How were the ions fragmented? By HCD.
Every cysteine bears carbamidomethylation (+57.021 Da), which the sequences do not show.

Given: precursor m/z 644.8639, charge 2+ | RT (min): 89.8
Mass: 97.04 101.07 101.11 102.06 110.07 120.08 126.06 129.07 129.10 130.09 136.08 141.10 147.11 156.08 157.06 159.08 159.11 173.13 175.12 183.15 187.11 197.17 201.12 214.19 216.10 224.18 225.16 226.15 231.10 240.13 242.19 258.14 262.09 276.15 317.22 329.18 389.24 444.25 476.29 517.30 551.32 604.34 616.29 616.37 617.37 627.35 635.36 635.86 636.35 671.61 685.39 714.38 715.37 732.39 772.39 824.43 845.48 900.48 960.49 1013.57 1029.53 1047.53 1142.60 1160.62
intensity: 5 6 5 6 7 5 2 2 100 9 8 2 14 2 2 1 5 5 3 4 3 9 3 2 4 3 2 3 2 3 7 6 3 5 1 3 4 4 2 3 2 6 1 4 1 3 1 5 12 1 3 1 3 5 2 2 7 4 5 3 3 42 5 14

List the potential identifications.
KISDIQSQLEK
Confidence: 99%

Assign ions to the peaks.
y1: 147.11
y2: 276.15
y3: 389.24
y4: 517.30
y5: 604.34
y6: 732.39
y7: 845.48
y8: 960.49
y9: 1047.53
y10: 1160.62
b2: 242.19
b4: 444.25
b6: 685.39
b8: 900.48
b9: 1013.57
b10: 1142.60
y1-H2O: 129.10
y1-NH3: 130.09
y2-H2O: 258.14
y6-H2O: 714.38
y6-NH3: 715.37
y9-H2O: 1029.53
b2-H2O: 224.18
b2-NH3: 225.16
a1: 101.11
a2: 214.19
parent-H2O++: 635.86
parent-NH3++: 636.35
IS-CO internal: 173.13
IS internal: 201.12
QS internal: 216.10
IQS internal: 329.18
immonium Q: 101.07
immonium E: 102.06